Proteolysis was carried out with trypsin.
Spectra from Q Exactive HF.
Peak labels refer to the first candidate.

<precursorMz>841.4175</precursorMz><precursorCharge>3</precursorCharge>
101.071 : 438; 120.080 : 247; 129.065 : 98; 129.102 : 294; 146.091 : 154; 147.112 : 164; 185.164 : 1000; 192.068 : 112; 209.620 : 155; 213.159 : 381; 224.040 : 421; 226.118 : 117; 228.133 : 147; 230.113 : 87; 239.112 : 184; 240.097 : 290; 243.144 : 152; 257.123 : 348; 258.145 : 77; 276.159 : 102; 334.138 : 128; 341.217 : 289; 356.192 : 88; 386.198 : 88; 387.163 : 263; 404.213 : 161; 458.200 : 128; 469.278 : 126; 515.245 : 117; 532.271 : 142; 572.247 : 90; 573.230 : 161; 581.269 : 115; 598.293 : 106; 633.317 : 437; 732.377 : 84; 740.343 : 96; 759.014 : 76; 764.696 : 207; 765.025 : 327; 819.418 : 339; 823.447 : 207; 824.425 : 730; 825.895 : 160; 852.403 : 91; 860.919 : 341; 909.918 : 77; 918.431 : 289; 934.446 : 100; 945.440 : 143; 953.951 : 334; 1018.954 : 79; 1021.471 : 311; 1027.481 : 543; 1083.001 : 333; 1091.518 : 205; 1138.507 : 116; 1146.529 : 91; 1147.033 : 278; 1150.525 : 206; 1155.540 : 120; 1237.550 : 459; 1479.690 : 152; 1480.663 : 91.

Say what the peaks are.
147.112,y1
276.159,y2
404.213,y3
532.271,y4
633.317,y5
732.377,y6
819.418,y7
934.446,y8
1021.471,y9
1150.525,y10
1237.550,y11
1479.690,y13
740.343,y13^2+
860.919,y16^2+
918.431,y17^2+
953.951,y18^2+
1027.481,y19^2+
1091.518,y20^2+
1155.540,y21^2+
213.159,b2
341.217,b3
469.278,b4
852.403,b16^2+
129.102,y1-H2O
258.145,y2-H2O
386.198,y3-H2O
515.245,y4-NH3
909.918,y17-NH3^2+
945.440,y18-NH3^2+
1083.001,y20-NH3^2+
1146.529,y21-H2O^2+
1147.033,y21-NH3^2+
185.164,a2
129.065,int AG
228.133,int VQ
230.113,int TQ
243.144,int NK
257.123,int QQ
334.138,int FAD
356.192,int VQQ
101.071,imm Q
120.080,imm F

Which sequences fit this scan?
LVQQFADAGINKSESDSVTQQEK
How sure: 0.99
Runners-up: none close

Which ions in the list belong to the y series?
y1, y2, y3, y4, y5, y6, y7, y8, y9, y10, y11, y13, y16, y17, y18, y19, y20 and y21.